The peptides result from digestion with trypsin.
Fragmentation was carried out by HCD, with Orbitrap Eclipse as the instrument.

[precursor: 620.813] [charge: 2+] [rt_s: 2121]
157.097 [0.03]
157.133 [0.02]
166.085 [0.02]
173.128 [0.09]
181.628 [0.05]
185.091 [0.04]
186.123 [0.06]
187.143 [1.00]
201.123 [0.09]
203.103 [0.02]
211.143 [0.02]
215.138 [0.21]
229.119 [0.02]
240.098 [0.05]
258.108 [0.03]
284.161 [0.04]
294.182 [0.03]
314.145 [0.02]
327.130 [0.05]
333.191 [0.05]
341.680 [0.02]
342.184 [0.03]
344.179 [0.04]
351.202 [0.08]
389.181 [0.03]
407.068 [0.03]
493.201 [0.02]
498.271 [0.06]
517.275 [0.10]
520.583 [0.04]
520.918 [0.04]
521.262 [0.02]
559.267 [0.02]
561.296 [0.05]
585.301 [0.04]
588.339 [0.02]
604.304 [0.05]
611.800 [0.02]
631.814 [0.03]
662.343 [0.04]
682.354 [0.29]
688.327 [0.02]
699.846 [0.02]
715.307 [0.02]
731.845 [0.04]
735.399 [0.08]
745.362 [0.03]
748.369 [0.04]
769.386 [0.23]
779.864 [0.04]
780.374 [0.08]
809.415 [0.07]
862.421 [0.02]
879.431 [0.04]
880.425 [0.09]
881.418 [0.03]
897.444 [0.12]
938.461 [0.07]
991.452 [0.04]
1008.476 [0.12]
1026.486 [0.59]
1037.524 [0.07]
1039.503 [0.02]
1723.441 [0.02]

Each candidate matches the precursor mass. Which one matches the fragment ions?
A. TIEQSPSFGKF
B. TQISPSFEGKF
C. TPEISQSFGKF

It is A, TIEQSPSFGKF. Totals of matched b and y ions: 13 for A, 3 for B and 5 for C.

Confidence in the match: very high
Fragment ions:
* 187.143 = a2+
* 1026.486 = y9+
* 682.354 = y6+
* 769.386 = y7+
* 215.138 = b2+
* 897.444 = y8+
* 1008.476 = y9-H2O+
* 517.275 = internal PSFGK
* 880.425 = y8-NH3+
* 351.202 = y3+
* 498.271 = y4+
* 186.123 = internal GK
* 240.098 = internal EQ-H2O
* 333.191 = y3-H2O+
* 185.091 = internal SP
* 585.301 = y5+
* 344.179 = b3+
* 879.431 = y8-H2O+
* 258.108 = internal EQ
* 389.181 = internal PSFG
* 294.182 = y2+
* 157.097 = internal SP-CO
* 341.680 = y6++
* 559.267 = b5+
* 166.085 = y1+